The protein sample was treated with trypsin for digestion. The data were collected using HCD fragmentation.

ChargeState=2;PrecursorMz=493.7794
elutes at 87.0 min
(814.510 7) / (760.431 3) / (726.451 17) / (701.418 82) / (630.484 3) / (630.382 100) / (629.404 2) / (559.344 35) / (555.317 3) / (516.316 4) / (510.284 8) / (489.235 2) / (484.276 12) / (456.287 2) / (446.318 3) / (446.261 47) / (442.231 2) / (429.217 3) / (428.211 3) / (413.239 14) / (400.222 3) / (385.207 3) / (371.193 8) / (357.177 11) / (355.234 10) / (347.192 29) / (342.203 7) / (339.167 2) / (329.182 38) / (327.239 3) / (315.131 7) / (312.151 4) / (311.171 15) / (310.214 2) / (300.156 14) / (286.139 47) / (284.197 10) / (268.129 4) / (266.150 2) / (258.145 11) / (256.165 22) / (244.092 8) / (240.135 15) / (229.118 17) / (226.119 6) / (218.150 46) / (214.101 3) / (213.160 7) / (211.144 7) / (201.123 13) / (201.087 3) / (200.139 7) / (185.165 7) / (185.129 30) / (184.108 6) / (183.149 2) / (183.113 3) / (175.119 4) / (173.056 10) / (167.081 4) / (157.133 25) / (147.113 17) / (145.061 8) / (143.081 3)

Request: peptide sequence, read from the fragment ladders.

The precursor, m/z 493.7794 with charge state 2+, has neutral mass 985.544 Da.

Here is the y series, read from the C-terminus and starting from water plus a proton (19.018):
y1 147.113: +128.095 = K
y2 218.150: +71.037 = A
y3 347.192: +129.042 = E
y4 446.261: +99.069 = V
y5 559.344: +113.083 = L/I
y6 630.382: +71.038 = A
y7 701.418: +71.036 = A
y8 814.510: +113.092 = L/I
Interval from the last y ion to the full peptide (MH+): 172.04 = perhaps D + G (order unknown)

b series | from N-terminus | start H+ (1.007):
b2 173.056: +172.049 = perhaps D + G (order unknown)
b3 286.139: +113.083 = L/I
b4 357.177: +71.038 = A
b5 428.211: +71.034 = A

Sequence with mass gaps: [gap 172.049]LAALVEAK. Read L as L or I.

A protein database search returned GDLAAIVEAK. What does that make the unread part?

- GD: calculated 172.048, observed 172.049
Peptide mass: 985.544 Da (calculated).

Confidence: high
Explained peaks: 630.382: y6; 701.418: y7; 446.261: y4; 286.139: b3; 218.150: y2; 329.182: y3-H2O; 559.344: y5; 185.129: LA internal; 347.192: y3; 157.133: LA-CO internal; 256.165: LAA internal; 229.118: DL internal; 147.113: y1; 300.156: DLA internal; 413.239: AIVE internal; 201.123: y2-NH3; 357.177: b4; 258.145: a3; 173.056: b2; 355.234: AAIV internal; 284.197: AIV internal; 371.193: DLAA internal; 145.061: a2; 213.160: IV internal; 185.165: IV-CO internal; 342.203: IVE internal; 814.510: y8; 200.139: y2-H2O; 268.129: b3-H2O; 400.222: a5; 143.081: AA internal; 428.211: b5; 201.087: EA internal; 339.167: b4-H2O